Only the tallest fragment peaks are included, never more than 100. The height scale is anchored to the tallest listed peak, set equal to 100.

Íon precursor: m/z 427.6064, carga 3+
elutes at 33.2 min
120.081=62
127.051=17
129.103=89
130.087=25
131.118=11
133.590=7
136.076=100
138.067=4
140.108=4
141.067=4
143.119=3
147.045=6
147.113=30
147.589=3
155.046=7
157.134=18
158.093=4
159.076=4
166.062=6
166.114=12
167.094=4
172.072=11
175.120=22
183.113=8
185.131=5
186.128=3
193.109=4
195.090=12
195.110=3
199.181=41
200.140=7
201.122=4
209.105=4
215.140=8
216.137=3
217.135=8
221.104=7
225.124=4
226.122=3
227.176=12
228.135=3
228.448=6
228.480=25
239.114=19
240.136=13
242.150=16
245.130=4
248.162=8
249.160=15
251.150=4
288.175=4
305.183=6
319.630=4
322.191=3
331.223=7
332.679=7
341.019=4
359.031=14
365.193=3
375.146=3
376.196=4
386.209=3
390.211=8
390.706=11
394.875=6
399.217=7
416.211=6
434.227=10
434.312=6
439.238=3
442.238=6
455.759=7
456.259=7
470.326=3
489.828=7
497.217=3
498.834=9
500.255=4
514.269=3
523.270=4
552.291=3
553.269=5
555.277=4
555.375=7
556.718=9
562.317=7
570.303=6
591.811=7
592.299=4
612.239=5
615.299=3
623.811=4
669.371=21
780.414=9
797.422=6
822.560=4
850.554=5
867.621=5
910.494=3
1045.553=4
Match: GNIELKRPLIK
Certainty: 90%
Chemical formula: C58H105N17O15
Mass error: -0.2 ppm
Neutral mass: 1279.797 Da
Explained peaks: 129.103 -> y1-H2O, 130.087 -> y1-NH3, 147.113 -> y1, 155.046 -> b2-NH3, 172.072 -> b2, 434.312 -> y7++, 489.828 -> y8-H2O++, 498.834 -> y8++, 555.375 -> y9++, 867.621 -> y7

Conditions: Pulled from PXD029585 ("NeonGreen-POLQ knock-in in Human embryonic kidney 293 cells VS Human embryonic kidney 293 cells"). The sample derives from Homo sapiens. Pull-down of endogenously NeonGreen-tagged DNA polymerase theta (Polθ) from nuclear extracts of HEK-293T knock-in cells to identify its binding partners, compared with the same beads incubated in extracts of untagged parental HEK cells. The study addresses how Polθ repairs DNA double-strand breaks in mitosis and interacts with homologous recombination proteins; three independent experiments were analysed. Conditions of this sample: strain: HEK-293T; material: nuclear extract; extract: mNeonGreen-Trap immunoprecipitation. Enzymatic digestion was performed using trypsin. Fragmentation was carried out by HCD, with Orbitrap Exploris 480 as the instrument.